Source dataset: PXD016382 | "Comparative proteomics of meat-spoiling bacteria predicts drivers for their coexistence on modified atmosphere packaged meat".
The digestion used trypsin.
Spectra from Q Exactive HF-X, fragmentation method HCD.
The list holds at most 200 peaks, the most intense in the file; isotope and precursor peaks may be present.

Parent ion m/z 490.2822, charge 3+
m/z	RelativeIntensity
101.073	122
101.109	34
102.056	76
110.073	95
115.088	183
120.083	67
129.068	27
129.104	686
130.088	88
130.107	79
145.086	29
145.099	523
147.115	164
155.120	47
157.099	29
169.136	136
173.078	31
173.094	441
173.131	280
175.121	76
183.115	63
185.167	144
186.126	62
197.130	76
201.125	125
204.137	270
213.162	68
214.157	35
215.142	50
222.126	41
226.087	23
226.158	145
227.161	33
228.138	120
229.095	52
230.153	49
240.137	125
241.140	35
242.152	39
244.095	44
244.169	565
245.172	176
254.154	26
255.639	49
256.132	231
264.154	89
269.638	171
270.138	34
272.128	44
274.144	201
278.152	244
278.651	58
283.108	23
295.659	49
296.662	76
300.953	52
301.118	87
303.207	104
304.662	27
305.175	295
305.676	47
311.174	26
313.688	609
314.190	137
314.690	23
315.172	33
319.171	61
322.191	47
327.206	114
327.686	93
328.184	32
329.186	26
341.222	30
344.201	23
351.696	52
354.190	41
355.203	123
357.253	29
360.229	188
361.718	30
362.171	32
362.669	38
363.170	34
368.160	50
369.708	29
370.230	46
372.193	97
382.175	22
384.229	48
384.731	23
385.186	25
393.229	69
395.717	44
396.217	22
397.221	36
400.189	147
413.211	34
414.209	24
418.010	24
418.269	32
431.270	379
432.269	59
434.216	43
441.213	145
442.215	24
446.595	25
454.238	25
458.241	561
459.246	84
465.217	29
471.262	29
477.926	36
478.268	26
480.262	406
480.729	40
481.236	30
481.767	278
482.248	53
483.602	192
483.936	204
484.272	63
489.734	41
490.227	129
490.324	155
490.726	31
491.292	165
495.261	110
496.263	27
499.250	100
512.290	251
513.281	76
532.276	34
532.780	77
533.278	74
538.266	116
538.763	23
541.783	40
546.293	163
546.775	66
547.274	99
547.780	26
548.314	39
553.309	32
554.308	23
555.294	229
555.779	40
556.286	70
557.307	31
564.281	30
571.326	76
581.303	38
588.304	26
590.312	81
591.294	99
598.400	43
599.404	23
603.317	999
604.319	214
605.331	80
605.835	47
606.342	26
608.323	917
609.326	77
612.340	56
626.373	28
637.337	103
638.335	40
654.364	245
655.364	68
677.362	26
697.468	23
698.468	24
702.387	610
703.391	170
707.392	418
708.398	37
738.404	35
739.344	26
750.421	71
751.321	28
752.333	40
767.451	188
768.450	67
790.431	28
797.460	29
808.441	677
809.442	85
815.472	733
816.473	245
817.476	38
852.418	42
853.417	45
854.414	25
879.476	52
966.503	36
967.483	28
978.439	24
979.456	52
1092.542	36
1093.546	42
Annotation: 603.317 y7, 815.472 y9, 129.104 y1-H2O, 702.387 y8, 458.241 b4, 431.270 y5, 204.137 y2, 816.473 y9 isotope, 654.364 b6, 278.152 b5^2+, 555.294 b5, 604.319 y7 isotope, 767.451 b7, 360.229 y4, 269.638 b5-NH3^2+, 703.391 y8 isotope, 147.115 y1, 546.293 y6, 441.213 b4-NH3, 228.138 internal AGV, 538.266 b5-NH3, 303.207 y3, 637.337 b6-NH3, 327.686 b6^2+, 130.088 y1-NH3, 301.118 internal GDAG, 459.246 b4 isotope, 130.107 y1-H2O isotope, 750.421 b7-NH3, 655.364 b6 isotope, 768.450 b7 isotope, 186.126 y2-H2O, 319.171 b6-NH3^2+, 432.269 y5 isotope, 278.651 b5^2+ isotope, 351.696 y8^2+, 230.153 b2, 384.229 b7^2+, 244.095 internal GDA, 272.128 internal VGD, 638.335 b6-NH3 isotope, 817.476 y9 2nd isotope, 270.138 b5-NH3^2+ isotope, 101.109 Imm-K, 797.460 y9-H2O, 626.373 a6, 311.174 internal NPV, 442.215 b4-NH3 isotope, 344.201 b3, 384.731 b7^2+ isotope
ID: TKNNPVLVGDAGVGK
Confidence: secure
Molecular formula: C63H109N19O21
Theoretical neutral mass: 1467.8045 Da
Precursor error: +13.8 ppm
Observed mass: 1467.825 Da
Order not fixed by the main ion series: T1-K2
Probably mixed in: TATVQSAFR, charge 2, m/z 490.77; its peaks: 173.094 b2, 175.121 y1, 274.144 b3, 322.191 y2, 393.229 y3, 480.262 y4, 588.304 b6, 608.323 y5, 707.392 y6, 808.441 y7, 879.476 y8